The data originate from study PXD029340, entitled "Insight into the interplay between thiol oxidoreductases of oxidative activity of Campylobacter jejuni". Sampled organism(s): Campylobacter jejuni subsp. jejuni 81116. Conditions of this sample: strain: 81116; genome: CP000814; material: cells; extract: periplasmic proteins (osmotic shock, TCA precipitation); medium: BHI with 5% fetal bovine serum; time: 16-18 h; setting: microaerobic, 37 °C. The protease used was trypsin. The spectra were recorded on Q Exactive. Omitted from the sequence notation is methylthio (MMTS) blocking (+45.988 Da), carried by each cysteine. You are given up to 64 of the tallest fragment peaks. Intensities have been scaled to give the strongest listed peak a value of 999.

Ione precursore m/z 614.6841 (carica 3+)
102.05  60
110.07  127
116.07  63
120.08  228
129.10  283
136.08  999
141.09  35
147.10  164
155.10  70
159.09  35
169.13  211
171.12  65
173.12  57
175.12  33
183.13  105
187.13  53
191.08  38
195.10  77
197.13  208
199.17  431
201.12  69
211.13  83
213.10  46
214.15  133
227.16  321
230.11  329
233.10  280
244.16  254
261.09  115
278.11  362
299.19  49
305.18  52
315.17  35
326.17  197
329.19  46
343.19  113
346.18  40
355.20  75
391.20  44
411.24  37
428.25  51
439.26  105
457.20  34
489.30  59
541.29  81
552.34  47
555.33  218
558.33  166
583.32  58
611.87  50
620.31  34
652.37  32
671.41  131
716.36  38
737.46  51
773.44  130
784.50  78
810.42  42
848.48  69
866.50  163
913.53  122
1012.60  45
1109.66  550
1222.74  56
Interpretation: YNLTQIPVEILGKEPK
Match confidence: 0.99
Modified residues: none
Calculated monoisotopic mass: 1841.0299 Da
Intensity explained: 45%
Cleavages seen: 10 of 15
Observed mass: 1841.030 Da
Order not fixed by the main ion series: Y1-N2, T4-Q5, G12-E14, P15-K16
Ion assignments: 136.08 [imm. Y], 1109.66 [y10], 278.11 [b2], 244.16 [y2], 555.33 [y10^2+], 326.17 [int. PVE], 558.33 [y5], 671.41 [y6], 913.53 [y8], 343.19 [int. LTQ], 439.26 [int. IPVE], 541.29 [y5-17], 784.50 [y7], 355.20 [y3-18], 1222.74 [y11], 428.25 [int. LGKE], 611.87 [y11^2+], 552.34 [int. PVEIL], 1012.60 [y9], 391.20 [b3], 716.36 [b6-17], 620.31 [b5]